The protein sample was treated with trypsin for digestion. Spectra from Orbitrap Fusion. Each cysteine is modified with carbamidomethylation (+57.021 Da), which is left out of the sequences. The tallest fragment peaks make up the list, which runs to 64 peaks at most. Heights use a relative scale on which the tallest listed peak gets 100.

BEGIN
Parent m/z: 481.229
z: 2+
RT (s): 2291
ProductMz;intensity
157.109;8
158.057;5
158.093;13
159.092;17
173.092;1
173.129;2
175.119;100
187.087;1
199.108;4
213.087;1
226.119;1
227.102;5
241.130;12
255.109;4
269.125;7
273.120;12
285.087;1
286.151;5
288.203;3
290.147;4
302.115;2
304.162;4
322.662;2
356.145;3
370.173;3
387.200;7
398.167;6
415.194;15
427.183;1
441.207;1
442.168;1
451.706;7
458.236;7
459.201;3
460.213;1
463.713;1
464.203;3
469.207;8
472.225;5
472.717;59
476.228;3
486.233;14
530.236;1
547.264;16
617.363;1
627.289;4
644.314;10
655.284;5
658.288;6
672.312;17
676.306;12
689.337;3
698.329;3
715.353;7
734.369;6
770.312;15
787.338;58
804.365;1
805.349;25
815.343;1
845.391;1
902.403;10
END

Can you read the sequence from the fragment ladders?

At charge 2+, a precursor m/z of 481.229 gives a neutral mass of 960.443 Da.

Beginning at water plus a proton (19.018), read the y ions from the C-terminus:
y1 175.119: +156.101 = R
y2 290.147: +115.028 = D
y3 476.228: +186.081 = W
y4 547.264: +71.036 = A
y5 676.306: +129.042 = E
y6 805.349: +129.043 = E
Gap from the last y ion to MH+: 156.10 = R

b-ion series, N-terminus onward, starting at 1.007 (a proton):
b2 286.151: +285.144 = a gap (could be E + R, or V + W, in either order)
b3 415.194: +129.043 = E
b4 486.233: +71.039 = A
b5 672.312: +186.079 = W
b6 787.338: +115.026 = D
Gap between the last b ion and the whole peptide (MH+, less water): 156.10 = R

Matched peptide: REEAWDR. Calculated mass: 960.441 Da.

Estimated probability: 0.99
Interpreted peaks: y1+ = 175.119 | p-NH3++ = 472.717 | b6+ = 787.338 | y6+ = 805.349 | b5+ = 672.312 | immonium W = 159.092 | y4+ = 547.264 | b6-NH3+ = 770.312 | b3+ = 415.194 | b4+ = 486.233 | y1-NH3+ = 158.093 | y5+ = 676.306 | y2-NH3+ = 273.120 | a5+ = 644.314 | b4-NH3+ = 469.207 | y1-H2O+ = 157.109 | b2-NH3+ = 269.125 | a4+ = 458.236 | a3+ = 387.200 | b3-NH3+ = 398.167 | b2+ = 286.151 | p-H2O++ = 472.225 | b5-NH3+ = 655.284 | y2+ = 290.147 | y3-NH3+ = 459.201 | y3+ = 476.228 | internal-WD = 302.115 | y4-NH3+ = 530.236